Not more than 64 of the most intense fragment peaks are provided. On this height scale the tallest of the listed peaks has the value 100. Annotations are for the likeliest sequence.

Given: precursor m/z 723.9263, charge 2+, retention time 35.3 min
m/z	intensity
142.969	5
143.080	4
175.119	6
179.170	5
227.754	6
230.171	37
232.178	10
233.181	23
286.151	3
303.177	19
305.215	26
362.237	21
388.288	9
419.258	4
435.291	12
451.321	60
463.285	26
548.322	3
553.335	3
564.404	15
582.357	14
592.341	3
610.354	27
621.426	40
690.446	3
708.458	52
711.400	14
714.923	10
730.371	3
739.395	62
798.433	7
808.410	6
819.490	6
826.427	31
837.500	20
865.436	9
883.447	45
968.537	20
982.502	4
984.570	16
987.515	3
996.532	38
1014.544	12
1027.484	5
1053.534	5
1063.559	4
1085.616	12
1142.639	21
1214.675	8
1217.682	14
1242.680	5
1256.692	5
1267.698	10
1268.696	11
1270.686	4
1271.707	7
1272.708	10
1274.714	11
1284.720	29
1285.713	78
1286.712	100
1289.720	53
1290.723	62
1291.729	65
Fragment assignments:
- y1 +K(+304.21), 451.321
- y2 +L, 564.404
- y3 +G, 621.426
- y4 +S, 708.458
- y5 +E, 837.500
- y5++, 419.258
- y6 +F, 984.570
- y7 +T, 1085.616
- b1 +(+304.21)-G, 362.237
- b2 +T, 463.285
- b3 +F, 610.354
- b4 +E, 739.395
- b5 +S, 826.427
- b6 +G, 883.447
- b7 +L, 996.532
- y4-H2O, 690.446
- y5-H2O, 819.490
- b3-H2O, 592.341
- b5-H2O, 808.410
- b6-H2O, 865.436
- a2, 435.291
- a3, 582.357
- a4, 711.400
- a5, 798.433
- a7, 968.537
- p-H2O++, 714.923
- intact tag, 305.215
Interpretation: (+304.21)-GTFESGLK(+304.21)
Match confidence: very high
PTMs: a TMTpro tag on the N-terminus and a TMTpro tag on K8
Elemental formula: C53[13C]14H109N11[15N]4O19
Calculated monoisotopic mass: 1445.8375 Da
Precursor mass error: +0.4 ppm
Cleavages seen: 7 of 7
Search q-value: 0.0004
From protein: Succinate--CoA ligase [ADP-forming] subunit beta, mitochondrial (SUCLA2, Q9P2R7)
Location: 109-116
Organism: Homo sapiens
Neutral mass: 1445.838 Da

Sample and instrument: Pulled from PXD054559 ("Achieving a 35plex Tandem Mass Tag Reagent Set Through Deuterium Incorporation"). Species sampled: Homo sapiens. The sample: material: cells. Protein digestion was performed with trypsin. Fragmentation method: HCD.